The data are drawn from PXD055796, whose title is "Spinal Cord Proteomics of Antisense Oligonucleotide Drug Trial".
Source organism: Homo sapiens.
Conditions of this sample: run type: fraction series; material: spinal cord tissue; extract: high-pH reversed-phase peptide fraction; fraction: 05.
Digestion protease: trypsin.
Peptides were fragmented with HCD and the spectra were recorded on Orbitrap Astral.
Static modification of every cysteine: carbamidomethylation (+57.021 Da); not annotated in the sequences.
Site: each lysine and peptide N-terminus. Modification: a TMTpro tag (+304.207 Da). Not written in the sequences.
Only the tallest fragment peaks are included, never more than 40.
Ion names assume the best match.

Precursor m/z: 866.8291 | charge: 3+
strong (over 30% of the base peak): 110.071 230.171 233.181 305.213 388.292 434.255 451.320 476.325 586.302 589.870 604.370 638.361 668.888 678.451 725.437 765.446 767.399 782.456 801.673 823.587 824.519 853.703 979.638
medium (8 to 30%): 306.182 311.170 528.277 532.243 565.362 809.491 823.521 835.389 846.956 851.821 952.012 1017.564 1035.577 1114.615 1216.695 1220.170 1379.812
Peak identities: tag ion at 305.213, b1 at 434.255, y1 at 451.320, y2 at 565.362, b5 2+ at 604.370, b6 2+ at 668.888, y3 at 678.451, b7 2+ at 725.437, b8 2+ at 782.456, y4 at 809.491, b11-H2O 2+ at 952.012, b3 at 979.638, b12 2+ at 1017.564, y6 at 1035.577
Proposed peptide: Q(+0.98)LKPMEINPEMLNK
Posterior probability: 99%
Other candidates: none close
Elemental formula: C97[13C]21H199N21[15N]6O32S2; Share of listed intensity explained: 42%; Bonds covered: 10 of 13; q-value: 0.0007; Source protein: Ubiquitin carboxyl-terminal hydrolase isozyme L1 (UCHL1, P09936); Residues: 2-15; Species: Homo sapiens; Precursor neutral mass: 2597.465 Da; Order not shown by the fragments: L2-K3, P4-M5, P9-E10